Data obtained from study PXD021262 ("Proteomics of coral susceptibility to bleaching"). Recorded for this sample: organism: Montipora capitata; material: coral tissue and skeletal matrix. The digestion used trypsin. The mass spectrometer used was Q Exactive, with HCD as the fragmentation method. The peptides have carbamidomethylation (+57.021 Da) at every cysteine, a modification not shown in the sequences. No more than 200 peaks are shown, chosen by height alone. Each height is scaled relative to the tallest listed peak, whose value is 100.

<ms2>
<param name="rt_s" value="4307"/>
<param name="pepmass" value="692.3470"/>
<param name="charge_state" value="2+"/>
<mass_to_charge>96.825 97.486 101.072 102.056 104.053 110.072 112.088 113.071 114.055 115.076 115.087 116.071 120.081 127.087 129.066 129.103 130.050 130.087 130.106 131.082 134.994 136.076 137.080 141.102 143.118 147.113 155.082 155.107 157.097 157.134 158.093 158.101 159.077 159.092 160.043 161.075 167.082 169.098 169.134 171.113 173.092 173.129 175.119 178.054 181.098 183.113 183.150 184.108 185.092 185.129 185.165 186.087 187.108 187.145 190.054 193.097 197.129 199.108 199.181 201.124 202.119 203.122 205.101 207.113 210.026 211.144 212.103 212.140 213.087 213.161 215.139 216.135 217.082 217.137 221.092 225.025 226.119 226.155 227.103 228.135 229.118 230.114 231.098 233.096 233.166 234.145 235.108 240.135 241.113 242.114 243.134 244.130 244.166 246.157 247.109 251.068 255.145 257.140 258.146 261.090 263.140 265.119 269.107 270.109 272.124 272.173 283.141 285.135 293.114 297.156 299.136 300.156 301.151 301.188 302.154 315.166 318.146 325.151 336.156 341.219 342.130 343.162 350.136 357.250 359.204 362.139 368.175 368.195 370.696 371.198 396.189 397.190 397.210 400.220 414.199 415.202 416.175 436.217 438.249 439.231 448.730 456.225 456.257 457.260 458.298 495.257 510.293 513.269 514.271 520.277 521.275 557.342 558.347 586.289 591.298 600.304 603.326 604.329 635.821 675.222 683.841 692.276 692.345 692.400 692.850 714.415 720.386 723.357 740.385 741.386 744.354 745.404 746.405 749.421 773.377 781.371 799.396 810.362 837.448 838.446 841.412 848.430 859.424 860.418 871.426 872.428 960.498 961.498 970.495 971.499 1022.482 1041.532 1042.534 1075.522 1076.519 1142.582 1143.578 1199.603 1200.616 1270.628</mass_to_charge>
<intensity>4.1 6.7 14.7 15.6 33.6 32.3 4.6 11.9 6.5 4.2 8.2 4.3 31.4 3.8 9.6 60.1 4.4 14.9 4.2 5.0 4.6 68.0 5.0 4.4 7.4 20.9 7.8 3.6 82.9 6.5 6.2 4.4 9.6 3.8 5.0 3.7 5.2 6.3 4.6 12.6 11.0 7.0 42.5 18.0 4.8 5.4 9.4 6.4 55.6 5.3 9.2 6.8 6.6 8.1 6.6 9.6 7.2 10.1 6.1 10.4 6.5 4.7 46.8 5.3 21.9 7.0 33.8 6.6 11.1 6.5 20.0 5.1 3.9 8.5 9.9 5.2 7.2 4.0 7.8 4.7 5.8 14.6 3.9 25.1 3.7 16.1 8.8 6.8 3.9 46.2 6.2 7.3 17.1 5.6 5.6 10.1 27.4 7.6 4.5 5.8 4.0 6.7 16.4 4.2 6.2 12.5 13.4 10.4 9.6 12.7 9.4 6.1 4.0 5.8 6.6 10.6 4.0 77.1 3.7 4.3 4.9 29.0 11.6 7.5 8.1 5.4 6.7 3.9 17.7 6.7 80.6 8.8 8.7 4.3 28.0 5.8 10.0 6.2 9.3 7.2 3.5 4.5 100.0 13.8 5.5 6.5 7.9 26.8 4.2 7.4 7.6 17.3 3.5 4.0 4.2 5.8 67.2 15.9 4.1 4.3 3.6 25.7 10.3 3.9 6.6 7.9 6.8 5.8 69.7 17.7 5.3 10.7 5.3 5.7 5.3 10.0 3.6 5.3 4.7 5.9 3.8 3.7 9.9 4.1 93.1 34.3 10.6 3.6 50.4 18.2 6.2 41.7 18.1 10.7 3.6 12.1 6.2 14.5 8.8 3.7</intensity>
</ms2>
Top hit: (ac)-AAGTAVMHFPSPR (99%)
Molecular formula: C61H94N18O17S
Intensity explained: 59%
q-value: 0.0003
Observed mass: 1382.679 Da
Assigned peaks:
456.257	y4
871.426	y7
157.097	a2
396.189	b5-H2O
325.151	b4-H2O
740.385	y6
603.326	y5
185.092	b2
970.495	y8
242.114	b3
175.119	y1
1041.532	y9
872.428	y7 13C
212.103	int(AGT-H2O)
104.053	imm M
110.072	imm H
120.081	imm F
343.162	b4
414.199	b5
255.145	y2-NH3
513.269	b6
971.499	y8 13C
1042.534	y9 13C
370.696	y6++
741.386	y6 13C
269.107	int(MH)
604.329	y5 13C
101.072	int(AG-CO)
230.114	int(AGT)
1199.603	y11
457.260	y4 13C
171.113	int(AV)
272.173	y2
1142.582	y10
173.092	int(TA)
315.166	a4
285.135	int(HF)
692.345	precursor++
781.371	b8
416.175	int(MHF)
159.077	int(GT)
129.066	int(AG)
438.249	y4-H2O
397.190	b5-H2O 13C
1200.616	y11 13C
359.204	y3
155.082	int(TA-H2O)
257.140	int(HF-CO)
143.118	int(AV-CO)
439.231	y4-NH3
371.198	y6++ 13C
368.175	int(VMH)
302.154	int(AVM)
692.850	precursor++ 13C
495.257	b6-H2O
114.055	b1
436.217	y7++
1143.578	y10 13C
158.093	y1-NH3
600.304	y11++
415.202	b5 13C
723.357	y6-NH3
167.082	b2-H2O
131.082	int(GT-CO)
112.088	imm R-NH3
158.101	a2 13C
591.298	y11-H2O++
270.109	int(MH) 13C
514.271	b6 13C
635.821	y12++
301.151	int(AGTA)
241.113	int(MH-CO)
1270.628	y12
683.841	precursor-NH3++